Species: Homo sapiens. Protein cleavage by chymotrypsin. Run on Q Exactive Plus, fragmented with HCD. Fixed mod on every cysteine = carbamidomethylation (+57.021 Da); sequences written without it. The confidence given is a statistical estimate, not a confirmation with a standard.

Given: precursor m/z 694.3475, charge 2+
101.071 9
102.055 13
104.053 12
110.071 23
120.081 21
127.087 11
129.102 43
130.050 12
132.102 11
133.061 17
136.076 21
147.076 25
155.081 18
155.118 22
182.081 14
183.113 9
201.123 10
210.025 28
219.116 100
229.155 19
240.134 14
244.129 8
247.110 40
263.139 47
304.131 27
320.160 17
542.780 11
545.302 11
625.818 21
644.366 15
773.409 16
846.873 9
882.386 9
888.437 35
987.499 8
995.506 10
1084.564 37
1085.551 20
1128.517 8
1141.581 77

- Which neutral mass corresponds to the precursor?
  The neutral mass is 1386.680 Da, from (m/z − 1.00728) × 2.

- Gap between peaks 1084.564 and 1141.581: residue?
  A gap of 57.017 fits glycine (G), residue mass 57.021.

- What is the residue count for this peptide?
  12 residues.

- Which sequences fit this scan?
  M[Oxidation]VGPVDEVRELQ (99%)

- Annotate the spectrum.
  {"101.07": "Q immonium", "102.06": "E immonium", "104.05": "M immonium", "127.09": "int GP-CO", "130.05": "y(1)-NH3", "147.08": "y(1)", "155.08": "int GP", "183.11": "b(2)-CH4SO", "219.12": "a(2)", "240.13": "b(3)-CH4SO", "247.11": "b(2)", "304.13": "b(3)", "542.78": "y(9)²⁺", "545.30": "y(4)", "644.37": "y(5)", "773.41": "y(6)", "888.44": "y(7)", "987.50": "y(8)", "1084.56": "y(9)", "1128.52": "b(10)", "1141.58": "y(10)"}

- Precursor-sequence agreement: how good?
  Against the calculated m/z of 694.3479, the error is -0.6 ppm.